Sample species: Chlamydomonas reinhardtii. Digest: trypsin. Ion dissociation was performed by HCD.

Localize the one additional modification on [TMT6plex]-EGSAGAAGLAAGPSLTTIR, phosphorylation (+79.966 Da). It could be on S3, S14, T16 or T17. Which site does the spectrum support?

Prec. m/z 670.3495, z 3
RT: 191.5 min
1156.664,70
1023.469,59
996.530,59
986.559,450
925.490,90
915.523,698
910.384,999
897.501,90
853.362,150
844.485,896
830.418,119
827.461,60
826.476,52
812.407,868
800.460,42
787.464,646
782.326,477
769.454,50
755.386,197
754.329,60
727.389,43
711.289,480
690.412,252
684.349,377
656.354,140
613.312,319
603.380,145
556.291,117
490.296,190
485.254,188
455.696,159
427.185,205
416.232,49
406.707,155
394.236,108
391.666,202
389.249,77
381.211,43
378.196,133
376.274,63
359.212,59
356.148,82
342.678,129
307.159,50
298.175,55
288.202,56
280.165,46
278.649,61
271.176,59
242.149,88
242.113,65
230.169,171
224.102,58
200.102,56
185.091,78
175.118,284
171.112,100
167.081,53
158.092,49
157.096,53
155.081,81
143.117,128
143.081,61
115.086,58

Position of the modification: S3. Written out: [TMT6plex]-EGS[Phospho]AGAAGLAAGPSLTTIR. On the basis of y8 at 844.485, b8 at 910.384 and y9 at 915.523, the site that fits is S3, not S14. It is S3, and not T16, that fits y8 at 844.485, b8 at 910.384 and y9 at 915.523. The ion evidence from y8 at 844.485, b8 at 910.384 and y9 at 915.523 matches a modified S3 and not a modification on T17.

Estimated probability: 99%
Fragment annotation:
y1: 175.118
y2: 288.202
y3: 389.249
y4: 490.296
y5: 603.380
y6: 690.412
y7: 787.464
y7^2: 394.236
y8: 844.485
y9: 915.523
y10: 986.559
y12: 1156.664
b1: 359.212
b2: 416.232
b5: 711.289
b6: 782.326
b7: 853.362
b8: 910.384
b9: 1023.469
y1-NH3: 158.092
y2-NH3: 271.176
y7-H2O: 769.454
y8-H2O: 826.476
y8-NH3: 827.461
b3-H3PO4: 485.254
b4-H3PO4: 556.291
b5-H3PO4: 613.312
b6-H3PO4: 684.349
b7-H3PO4: 755.386
b8-H3PO4: 812.407
b9-H3PO4: 925.490
b10-H3PO4: 996.530
a6: 754.329
internal-AA-CO: 115.086
internal-AA: 143.081
internal-GL-CO: 143.117
internal-GP: 155.081
internal-PS-CO: 157.096
internal-PS-H2O: 167.081
internal-GL: 171.112
internal-PS: 185.091
internal-AGA: 200.102
internal-GPS-H2O: 224.102
internal-GPS: 242.113
internal-AGL: 242.149
internal-PSL-H2O: 280.165
internal-PSL: 298.175
tag ion: 230.169